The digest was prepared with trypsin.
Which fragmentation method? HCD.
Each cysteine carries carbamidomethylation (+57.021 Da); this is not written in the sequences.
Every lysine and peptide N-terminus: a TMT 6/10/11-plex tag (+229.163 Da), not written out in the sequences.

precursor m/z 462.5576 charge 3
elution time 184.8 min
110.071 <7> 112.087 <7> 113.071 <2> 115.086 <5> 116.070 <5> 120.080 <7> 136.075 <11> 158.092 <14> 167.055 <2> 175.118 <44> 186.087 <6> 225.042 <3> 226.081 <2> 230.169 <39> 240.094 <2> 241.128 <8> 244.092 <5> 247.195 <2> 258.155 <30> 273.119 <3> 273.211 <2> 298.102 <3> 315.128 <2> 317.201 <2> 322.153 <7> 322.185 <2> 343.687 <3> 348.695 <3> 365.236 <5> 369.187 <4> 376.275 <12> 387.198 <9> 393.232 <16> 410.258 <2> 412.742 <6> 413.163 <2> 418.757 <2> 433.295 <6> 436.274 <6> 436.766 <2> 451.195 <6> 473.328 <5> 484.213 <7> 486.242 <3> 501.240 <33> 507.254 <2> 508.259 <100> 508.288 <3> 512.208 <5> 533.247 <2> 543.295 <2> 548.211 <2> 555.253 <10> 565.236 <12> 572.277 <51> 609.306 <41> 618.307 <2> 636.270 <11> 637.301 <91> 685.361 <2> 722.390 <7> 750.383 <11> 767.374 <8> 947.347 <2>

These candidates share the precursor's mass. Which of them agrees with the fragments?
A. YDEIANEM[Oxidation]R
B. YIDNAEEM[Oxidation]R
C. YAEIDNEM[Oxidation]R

A, YDEIANEM[Oxidation]R.

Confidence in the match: 0.99
Assigned peaks:
ion	m/z
y1 +R	175.118
y2 +M[Oxidation]	322.153
y3 +E	451.195
y4 +N	565.236
y5 +A	636.270
b1 +Y	393.232
b2 +D	508.259
b3 +E	637.301
b4 +I	750.383
y1-NH3	158.092
y2-CH4SO	258.155
y3-CH4SO	387.198
y4-CH4SO	501.240
y4-NH3	548.211
y5-CH4SO	572.277
y6-CH4SO	685.361
a1	365.236
a3	609.306
a4	722.390
internal-AN	186.087
internal-NE-H2O	226.081
internal-NE	244.092
internal-ANE	315.128
imm R-NH3	112.087
imm Y	136.075
cleaved tag	230.169